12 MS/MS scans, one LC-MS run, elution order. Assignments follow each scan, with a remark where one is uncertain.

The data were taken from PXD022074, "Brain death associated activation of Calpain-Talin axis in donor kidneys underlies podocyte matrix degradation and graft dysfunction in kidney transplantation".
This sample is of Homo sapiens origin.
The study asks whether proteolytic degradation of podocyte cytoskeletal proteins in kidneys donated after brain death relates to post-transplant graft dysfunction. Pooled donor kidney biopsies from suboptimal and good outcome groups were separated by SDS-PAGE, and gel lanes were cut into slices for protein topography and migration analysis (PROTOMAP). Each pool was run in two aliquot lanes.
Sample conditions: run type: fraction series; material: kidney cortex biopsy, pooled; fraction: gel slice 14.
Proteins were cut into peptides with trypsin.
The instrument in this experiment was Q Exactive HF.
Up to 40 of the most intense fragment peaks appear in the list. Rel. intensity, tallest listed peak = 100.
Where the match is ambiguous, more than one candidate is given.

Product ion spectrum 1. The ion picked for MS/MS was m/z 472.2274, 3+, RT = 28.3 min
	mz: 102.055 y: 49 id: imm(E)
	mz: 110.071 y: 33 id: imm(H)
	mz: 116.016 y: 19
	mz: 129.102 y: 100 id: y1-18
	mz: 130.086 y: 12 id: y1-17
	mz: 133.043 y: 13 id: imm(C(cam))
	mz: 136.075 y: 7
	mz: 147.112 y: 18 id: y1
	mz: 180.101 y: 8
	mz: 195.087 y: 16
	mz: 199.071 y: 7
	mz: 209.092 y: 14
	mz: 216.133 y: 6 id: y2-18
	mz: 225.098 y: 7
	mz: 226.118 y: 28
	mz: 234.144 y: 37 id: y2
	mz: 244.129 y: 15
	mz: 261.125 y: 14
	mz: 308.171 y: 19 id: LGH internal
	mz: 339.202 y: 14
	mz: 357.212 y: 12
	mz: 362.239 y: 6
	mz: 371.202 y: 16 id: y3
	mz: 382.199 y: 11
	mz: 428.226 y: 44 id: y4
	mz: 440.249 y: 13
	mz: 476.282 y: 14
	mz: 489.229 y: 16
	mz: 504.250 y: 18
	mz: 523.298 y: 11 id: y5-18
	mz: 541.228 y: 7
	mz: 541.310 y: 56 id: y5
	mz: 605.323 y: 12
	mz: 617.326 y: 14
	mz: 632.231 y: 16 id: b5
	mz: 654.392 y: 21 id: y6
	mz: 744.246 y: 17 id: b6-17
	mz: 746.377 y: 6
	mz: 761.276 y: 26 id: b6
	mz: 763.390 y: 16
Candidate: (ac)-KGDEC(cam)ELLGHSK, probability 65% / none of these, probability 35%

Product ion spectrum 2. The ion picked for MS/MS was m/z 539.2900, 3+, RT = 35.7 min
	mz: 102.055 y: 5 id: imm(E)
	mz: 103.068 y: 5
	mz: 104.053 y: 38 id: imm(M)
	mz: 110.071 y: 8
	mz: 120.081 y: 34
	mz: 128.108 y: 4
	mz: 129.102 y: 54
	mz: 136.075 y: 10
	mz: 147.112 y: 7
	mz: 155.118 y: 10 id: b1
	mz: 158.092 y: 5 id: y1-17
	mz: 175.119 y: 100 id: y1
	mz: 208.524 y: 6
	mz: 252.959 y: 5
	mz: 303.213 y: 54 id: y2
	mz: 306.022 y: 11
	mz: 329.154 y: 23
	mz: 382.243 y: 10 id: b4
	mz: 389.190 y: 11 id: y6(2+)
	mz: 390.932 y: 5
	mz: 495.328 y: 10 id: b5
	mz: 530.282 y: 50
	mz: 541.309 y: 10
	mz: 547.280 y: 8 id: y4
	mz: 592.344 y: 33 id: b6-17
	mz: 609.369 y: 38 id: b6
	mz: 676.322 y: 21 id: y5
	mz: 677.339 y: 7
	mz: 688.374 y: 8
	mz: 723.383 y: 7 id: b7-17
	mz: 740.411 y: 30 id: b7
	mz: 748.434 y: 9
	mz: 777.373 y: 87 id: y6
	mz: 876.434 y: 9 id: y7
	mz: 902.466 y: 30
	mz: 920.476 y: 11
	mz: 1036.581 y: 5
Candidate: (+26)-KGVAINMVTEEDKR, probability 50% / none of these, probability 50%

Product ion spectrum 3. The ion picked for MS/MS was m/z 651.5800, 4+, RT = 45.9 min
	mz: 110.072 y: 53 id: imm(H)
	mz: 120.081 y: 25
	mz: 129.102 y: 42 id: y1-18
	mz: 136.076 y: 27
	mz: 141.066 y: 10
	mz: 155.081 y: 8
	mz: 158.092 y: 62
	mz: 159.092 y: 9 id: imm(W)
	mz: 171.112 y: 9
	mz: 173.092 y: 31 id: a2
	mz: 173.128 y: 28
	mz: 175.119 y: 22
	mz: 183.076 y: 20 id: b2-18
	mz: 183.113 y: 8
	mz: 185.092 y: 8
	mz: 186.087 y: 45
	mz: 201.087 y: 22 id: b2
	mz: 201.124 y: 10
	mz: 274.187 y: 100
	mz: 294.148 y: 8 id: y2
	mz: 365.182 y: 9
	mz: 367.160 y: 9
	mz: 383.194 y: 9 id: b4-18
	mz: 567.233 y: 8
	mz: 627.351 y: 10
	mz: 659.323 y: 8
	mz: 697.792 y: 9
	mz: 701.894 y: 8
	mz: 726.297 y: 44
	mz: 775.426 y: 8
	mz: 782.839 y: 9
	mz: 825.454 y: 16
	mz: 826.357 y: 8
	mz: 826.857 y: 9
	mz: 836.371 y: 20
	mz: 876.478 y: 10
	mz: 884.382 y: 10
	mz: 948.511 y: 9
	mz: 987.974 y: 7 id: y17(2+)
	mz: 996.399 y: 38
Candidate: EALSINPTDAWSVHTVAHIHEM(ox)K as its M+1 isotope, probability 55% / none of these, probability 45%

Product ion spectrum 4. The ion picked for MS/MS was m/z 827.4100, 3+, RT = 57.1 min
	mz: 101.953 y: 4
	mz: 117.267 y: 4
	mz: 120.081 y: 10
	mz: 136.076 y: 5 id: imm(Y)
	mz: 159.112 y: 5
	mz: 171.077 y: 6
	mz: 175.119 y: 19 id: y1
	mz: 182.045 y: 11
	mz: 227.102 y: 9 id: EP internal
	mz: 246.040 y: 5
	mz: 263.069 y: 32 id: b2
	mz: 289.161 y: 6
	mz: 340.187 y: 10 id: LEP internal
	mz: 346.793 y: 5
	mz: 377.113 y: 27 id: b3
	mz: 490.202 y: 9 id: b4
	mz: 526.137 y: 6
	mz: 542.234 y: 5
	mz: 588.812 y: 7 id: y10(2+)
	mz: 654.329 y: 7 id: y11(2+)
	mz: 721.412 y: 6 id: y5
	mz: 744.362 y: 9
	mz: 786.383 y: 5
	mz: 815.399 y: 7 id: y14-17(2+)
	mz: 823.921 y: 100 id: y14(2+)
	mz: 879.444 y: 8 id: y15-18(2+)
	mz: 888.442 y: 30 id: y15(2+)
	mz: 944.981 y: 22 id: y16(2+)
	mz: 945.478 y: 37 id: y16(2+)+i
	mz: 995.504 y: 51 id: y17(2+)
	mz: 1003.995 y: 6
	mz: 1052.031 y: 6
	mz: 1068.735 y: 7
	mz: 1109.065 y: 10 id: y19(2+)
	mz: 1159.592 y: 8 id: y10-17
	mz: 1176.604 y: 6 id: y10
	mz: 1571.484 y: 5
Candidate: DM(ox)NLTLEPEIMPAATDNRYIR as its M+1 isotope, probability 99%

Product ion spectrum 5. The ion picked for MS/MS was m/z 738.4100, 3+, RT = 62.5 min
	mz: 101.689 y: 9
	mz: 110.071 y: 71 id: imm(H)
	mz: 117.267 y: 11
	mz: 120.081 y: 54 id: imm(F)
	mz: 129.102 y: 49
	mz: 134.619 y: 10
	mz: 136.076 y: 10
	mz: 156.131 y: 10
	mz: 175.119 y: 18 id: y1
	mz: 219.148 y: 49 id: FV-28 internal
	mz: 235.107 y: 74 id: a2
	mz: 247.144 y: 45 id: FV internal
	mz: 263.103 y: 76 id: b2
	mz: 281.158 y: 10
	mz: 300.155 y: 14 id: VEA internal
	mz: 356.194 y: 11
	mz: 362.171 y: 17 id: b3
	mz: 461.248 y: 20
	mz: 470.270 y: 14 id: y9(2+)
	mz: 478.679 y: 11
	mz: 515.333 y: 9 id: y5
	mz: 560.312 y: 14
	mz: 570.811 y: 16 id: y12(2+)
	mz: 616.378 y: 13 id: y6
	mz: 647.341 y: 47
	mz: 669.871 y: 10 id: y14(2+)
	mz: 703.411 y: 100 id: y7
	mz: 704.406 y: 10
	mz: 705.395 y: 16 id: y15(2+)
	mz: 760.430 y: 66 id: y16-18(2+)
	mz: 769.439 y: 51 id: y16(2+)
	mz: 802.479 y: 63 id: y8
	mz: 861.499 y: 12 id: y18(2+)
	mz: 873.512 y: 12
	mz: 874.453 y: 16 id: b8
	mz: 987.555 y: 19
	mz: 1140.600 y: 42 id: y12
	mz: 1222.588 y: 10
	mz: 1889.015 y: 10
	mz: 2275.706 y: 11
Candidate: DFVEALKAVVGGSHVSTAAVVR as its M+1 isotope, probability 99%

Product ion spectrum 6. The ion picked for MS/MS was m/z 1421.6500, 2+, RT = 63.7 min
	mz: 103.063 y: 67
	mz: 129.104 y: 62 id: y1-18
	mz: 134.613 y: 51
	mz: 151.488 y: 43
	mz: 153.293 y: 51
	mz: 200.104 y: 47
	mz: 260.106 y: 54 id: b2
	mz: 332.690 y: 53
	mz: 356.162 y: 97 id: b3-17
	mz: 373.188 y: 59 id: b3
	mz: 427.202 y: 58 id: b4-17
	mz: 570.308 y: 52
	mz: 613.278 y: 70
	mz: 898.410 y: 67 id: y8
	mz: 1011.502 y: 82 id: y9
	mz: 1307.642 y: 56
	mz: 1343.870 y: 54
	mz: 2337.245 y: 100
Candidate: QMLAQGYPAYTTSC(cam)AWLGYSDDTLK as its M+2 isotope, probability 55% / none of these, probability 45%

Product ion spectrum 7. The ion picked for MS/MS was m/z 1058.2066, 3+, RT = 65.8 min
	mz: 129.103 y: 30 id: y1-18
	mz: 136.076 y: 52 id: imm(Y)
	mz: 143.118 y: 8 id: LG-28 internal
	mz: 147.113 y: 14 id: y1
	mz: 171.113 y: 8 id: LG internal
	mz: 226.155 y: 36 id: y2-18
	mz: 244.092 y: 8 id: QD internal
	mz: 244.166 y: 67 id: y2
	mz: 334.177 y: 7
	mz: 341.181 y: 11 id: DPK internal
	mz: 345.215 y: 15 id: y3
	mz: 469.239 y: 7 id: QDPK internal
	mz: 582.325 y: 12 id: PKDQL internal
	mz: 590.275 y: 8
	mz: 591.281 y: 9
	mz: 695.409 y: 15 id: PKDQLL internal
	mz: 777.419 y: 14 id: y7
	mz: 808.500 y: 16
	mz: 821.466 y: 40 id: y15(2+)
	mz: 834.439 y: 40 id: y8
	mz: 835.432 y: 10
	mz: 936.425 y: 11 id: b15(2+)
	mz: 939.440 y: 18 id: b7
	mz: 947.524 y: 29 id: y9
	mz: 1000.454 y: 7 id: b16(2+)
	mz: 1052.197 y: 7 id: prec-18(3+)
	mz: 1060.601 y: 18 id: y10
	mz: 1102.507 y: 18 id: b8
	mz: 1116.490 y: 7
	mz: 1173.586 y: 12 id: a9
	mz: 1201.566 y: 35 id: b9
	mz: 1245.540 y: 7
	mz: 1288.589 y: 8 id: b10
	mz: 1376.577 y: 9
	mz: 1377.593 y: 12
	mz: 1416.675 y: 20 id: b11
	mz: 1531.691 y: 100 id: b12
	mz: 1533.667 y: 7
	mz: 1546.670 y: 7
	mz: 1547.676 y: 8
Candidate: (ac)-AYLRDFMYVSQDPKDQLLLGPTYATPK, probability 35% / none of these, probability 65%

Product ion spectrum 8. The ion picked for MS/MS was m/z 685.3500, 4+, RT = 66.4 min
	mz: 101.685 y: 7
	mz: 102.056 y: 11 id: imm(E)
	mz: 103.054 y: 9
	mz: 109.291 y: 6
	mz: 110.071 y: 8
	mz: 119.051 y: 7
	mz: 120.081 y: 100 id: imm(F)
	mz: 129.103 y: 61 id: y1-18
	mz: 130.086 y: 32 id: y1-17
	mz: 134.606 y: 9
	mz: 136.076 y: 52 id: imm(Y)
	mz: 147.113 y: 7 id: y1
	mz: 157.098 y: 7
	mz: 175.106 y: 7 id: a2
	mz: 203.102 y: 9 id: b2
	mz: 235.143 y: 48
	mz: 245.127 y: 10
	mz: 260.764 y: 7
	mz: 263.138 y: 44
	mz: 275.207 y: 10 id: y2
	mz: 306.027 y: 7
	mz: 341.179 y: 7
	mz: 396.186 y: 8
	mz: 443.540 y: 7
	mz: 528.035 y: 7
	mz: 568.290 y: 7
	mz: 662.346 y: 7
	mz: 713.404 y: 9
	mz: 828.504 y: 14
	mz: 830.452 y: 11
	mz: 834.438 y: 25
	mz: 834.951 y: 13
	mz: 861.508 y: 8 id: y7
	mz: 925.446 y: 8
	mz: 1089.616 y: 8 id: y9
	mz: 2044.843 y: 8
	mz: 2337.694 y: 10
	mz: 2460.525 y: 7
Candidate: TTEQDLKEYFSTFGEVLM(ox)VQVKK as its M+2 isotope, probability 55% / TTEQ(deam)DLKEYFSTFGEVLM(ox)VQVKK as its M+1 isotope, probability 5% / none of these, probability 40%

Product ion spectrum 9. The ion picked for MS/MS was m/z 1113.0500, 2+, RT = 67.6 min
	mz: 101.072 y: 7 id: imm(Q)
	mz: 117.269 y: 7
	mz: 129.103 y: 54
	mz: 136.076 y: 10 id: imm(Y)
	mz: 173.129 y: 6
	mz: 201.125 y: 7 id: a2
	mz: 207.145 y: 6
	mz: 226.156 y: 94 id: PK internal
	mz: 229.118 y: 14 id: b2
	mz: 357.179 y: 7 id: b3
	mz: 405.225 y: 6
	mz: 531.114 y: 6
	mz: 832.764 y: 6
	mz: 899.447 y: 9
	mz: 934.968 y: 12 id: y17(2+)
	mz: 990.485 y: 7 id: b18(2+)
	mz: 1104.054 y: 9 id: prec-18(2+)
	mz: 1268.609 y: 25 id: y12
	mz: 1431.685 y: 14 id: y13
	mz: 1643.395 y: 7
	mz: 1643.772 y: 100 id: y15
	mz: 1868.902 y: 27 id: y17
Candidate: T(fo)VQPKPDYGAAVAFFEETAR, probability 20% / (fo)-TVQPKPDYGAAVAFFEETAR, probability 15% / none of these, probability 65%

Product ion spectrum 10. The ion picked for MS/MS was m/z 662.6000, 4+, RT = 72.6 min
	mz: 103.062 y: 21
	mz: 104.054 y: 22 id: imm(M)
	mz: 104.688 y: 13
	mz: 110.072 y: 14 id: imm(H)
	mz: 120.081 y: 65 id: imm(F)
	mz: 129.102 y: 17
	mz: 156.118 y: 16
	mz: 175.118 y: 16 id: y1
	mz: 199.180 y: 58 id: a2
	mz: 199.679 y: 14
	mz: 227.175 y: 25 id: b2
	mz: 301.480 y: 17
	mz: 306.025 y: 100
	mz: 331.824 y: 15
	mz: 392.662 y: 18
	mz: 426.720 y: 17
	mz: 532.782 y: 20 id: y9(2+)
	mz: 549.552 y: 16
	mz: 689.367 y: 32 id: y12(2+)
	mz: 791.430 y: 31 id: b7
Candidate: LLVEHQAISFMLAEMAM(ox)KVELAR as its M+1 isotope, probability 35% / LLVEHQAISFMLAEM(ox)AMKVELAR as its M+1 isotope, probability 20% / none of these, probability 45%

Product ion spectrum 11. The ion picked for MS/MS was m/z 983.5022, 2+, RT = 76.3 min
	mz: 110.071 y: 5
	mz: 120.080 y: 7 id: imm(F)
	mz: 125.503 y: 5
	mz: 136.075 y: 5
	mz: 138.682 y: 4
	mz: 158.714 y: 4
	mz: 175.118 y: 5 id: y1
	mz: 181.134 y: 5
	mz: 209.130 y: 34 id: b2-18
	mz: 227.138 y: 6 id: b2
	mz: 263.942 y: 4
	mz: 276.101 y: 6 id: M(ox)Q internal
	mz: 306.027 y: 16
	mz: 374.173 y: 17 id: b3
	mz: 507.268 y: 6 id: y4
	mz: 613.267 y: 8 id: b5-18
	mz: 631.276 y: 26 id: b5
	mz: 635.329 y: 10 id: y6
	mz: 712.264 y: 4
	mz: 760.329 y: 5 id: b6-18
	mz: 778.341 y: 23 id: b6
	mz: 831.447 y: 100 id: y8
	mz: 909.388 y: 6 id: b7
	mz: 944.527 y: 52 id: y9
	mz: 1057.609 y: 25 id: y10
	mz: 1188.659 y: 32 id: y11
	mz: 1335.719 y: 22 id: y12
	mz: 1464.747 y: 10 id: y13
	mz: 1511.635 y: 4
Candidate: (ac)-LAM(ox)QEFMILPVGAANFR, probability 85% / none of these, probability 15%

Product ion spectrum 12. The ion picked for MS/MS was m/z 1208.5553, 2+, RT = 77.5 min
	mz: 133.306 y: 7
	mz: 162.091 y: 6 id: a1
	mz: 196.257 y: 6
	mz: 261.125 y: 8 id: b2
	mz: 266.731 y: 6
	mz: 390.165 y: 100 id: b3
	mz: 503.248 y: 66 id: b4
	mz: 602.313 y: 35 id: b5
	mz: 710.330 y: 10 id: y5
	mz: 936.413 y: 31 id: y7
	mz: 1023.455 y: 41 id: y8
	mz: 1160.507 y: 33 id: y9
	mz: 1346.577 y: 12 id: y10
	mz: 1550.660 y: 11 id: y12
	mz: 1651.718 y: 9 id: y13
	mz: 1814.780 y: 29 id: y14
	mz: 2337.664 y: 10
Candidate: (ac)-FAELVYTGFWHSPEC(cam)EFVR, probability 90%